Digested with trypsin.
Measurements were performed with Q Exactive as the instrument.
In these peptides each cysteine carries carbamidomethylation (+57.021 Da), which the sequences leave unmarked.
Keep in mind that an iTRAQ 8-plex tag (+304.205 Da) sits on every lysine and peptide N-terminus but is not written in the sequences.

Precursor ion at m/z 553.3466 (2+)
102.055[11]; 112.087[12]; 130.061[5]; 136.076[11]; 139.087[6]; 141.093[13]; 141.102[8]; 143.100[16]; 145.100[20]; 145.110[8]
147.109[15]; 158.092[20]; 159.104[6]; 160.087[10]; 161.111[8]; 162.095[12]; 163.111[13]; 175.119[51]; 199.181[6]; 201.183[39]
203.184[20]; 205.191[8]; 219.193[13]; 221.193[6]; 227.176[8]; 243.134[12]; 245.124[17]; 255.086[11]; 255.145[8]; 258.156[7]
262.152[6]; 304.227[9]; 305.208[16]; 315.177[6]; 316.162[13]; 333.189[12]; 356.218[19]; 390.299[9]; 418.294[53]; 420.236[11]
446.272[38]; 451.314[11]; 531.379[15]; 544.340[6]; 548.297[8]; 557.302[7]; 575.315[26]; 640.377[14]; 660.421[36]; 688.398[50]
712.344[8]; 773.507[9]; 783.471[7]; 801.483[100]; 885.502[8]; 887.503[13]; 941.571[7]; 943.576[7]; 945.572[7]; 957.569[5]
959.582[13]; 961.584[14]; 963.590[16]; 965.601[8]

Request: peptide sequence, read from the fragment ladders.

From precursor m/z 553.3466 and charge 2+, the neutral mass comes to 1104.679 Da.

y ions in order from the C-terminus, measured from water plus a proton (19.018):
y1 175.119: +156.101 = R
y2 262.152: +87.033 = S
y3 333.189: +71.037 = A
y4 446.272: +113.083 = L/I
y5 575.315: +129.043 = E
y6 688.398: +113.083 = L/I
Gap between the last y ion and the whole peptide (MH+): 417.29 = L/I with the terminal +304.21

b series, read from the N-terminus, starting from a proton (1.007):
b1 418.294: +417.287 = L/I with the terminal +304.21
b2 531.379: +113.085 = L/I
b3 660.421: +129.042 = E
b4 773.507: +113.086 = L/I
Last b ion to MH+ minus water: 314.17 = unidentified residues

The matched peptide is LIEIASR, calculated mass 1104.681 Da. Caveat: nothing in these steps tells L from I.

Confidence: 0.95
Explained peaks:
175.119: y1
262.152: y2
333.189: y3
446.272: y4
575.315: y5
688.398: y6
418.294: b1
531.379: b2
660.421: b3
773.507: b4
158.092: y1-NH3
245.124: y2-NH3
315.177: y3-H2O
316.162: y3-NH3
557.302: y5-H2O
390.299: a1
544.340: precursor-H2O^2
356.218: internal-IEI
102.055: immonium E
112.087: immonium R-NH3